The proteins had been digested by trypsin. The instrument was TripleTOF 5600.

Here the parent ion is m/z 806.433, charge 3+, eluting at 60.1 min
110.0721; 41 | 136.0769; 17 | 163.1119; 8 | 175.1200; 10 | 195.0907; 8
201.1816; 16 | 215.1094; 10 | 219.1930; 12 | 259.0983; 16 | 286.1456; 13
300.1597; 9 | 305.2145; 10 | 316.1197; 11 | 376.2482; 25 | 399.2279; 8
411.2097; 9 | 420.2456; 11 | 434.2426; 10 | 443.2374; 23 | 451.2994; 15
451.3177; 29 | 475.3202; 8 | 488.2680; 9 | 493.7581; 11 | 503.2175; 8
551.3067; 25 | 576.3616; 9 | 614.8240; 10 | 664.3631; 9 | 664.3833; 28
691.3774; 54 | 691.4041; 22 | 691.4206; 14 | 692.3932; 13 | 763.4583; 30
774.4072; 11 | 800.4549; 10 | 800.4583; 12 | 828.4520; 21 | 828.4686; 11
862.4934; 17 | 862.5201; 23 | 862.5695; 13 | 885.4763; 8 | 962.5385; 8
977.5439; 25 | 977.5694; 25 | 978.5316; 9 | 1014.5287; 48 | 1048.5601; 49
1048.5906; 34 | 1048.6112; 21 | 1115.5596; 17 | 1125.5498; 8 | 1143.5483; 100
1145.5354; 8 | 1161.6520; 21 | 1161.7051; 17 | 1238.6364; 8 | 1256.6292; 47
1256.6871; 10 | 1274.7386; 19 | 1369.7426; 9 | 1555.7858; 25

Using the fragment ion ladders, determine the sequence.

In neutral form, the 3+ precursor at m/z 806.433 has a mass of 2416.277 Da.

y series, read from the C-terminus, starting from water plus a proton (19.018):
y1 175.1200: +156.1022 = R
y ion 664.3833: +489.2633 = a gap of unknown composition
y ion 763.4583: +99.0750 = V
y ion 862.5201: +99.0618 = V
y ion 977.5439: +115.0238 = D
y ion 1048.5906: +71.0467 = A
MH+ minus the last y ion: 1368.69 = a gap of unknown composition

The b series goes from the N-terminus, and its starting value is a proton (1.007):
b1 376.2482: +375.2409 = A with the terminal +304.21
b2 475.3202: +99.0720 = V
b3 576.3616: +101.0414 = T
b4 691.4041: +115.0425 = D
b5 828.4520: +137.0479 = H
b6 885.4763: +57.0243 = G
b7 1014.5287: +129.0524 = E
b ion 1369.7426: +355.2139 = a gap of unknown composition

Sequence with mass gaps: [iTRAQ8plex]-AVTDHGE[355.2139 Da]ADVV[489.2633 Da]R.

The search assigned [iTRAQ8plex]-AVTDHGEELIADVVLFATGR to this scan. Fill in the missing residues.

355.2139 = ELI (calculated 355.211)
489.2633 = LFATG (calculated 489.259)
The peptide's calculated mass is 2416.290 Da.

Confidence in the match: 99%
Peaks accounted for:
b(8)	1143.5483
b(7)	1014.5287
b(9)	1256.6292
immonium H	110.0721
y(10)	1048.5906
y(7)	763.4583
y(6)	664.3833
b(12)	1555.7858
b(1)	376.2482
y(9)	977.5439
b(6) 2+	443.2374
y(8)	862.5201
b(4)	691.4041
b(5)	828.4520
y(11)	1161.6520
y(12)	1274.7386
a(8)	1115.5596
a(5)	800.4583
b(6)-H2O 2+	434.2426
cleaved tag	305.2145
y(1)	175.1200
b(10)	1369.7426
b(3)	576.3616
int IADV	399.2279
b(2)	475.3202
b(6)	885.4763
b(9)-H2O	1238.6364
b(8)-H2O	1125.5498